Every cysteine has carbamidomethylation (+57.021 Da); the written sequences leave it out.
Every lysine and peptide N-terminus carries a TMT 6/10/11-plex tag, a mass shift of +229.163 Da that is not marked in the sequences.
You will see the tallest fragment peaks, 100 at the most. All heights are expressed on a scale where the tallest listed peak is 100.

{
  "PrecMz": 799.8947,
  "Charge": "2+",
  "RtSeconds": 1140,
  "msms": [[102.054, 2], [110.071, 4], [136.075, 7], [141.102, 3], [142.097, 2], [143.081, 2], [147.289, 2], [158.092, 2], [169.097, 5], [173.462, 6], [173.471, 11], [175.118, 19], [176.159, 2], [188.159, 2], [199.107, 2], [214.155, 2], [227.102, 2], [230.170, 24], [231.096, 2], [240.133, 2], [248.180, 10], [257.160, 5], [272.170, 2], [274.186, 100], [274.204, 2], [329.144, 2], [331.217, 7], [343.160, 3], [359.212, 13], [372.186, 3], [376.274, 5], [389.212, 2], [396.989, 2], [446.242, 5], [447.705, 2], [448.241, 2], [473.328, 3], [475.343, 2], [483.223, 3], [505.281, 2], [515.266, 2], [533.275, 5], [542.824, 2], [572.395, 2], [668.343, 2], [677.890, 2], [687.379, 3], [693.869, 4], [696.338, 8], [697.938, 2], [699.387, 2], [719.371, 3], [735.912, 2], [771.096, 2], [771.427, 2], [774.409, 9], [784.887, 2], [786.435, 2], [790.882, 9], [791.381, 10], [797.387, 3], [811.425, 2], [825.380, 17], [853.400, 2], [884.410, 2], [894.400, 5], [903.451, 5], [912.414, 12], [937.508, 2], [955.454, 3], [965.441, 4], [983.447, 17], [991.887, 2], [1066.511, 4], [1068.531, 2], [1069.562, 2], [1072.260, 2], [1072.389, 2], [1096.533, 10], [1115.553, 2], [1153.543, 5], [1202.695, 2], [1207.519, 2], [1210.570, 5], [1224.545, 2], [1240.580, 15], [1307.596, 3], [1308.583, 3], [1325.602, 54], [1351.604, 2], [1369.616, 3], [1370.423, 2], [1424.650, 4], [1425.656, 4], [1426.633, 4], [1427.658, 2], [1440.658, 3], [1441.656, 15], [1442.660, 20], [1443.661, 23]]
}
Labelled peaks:
175.118,y1
274.186,y2
389.212,y3
687.379,y6
774.409,y7
903.451,y8
1066.511,y9
1153.543,y10
1240.580,y11
359.212,b1
446.242,b2
533.275,b3
696.338,b4
825.380,b5
912.414,b6
983.447,b7
1096.533,b8
1210.570,b9
1325.602,b10
158.092,y1-NH3
257.160,y2-NH3
372.186,y3-NH3
515.266,b3-H2O
894.400,b6-H2O
965.441,b7-H2O
1307.596,b10-H2O
1308.583,b10-NH3
331.217,a1
505.281,a3
668.343,a4
797.387,a5
955.454,a7
1068.531,a8
790.882,precursor-H2O(2+)
791.381,precursor-NH3(2+)
329.144,NDV internal
343.160,LND internal
102.054,Imm-E
136.075,Imm-Y
230.170,whole tag
Best candidate: ESSYESALNDVR, probability 0.99
Modifications: only the fixed ones | Monoisotopic mass: 1597.7787 Da | Precursor error: -2.4 ppm | Cleavages seen: 11 of 11 | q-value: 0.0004 | Precursor neutral mass: 1597.775 Da

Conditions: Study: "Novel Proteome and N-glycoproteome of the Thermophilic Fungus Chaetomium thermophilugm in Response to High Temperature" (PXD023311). The origin of the sample is Thermochaetoides thermophila. Sample details: strain: CGMCC 3.17990; material: mycelium; medium: CCM medium; time: 3 days growth; temperature: 30, 50 and 55 °C mixed in one TMT set; fraction: 2. Enzyme used for proteolysis: trypsin. The instrument in this experiment was Q Exactive Plus; ions were fragmented by HCD.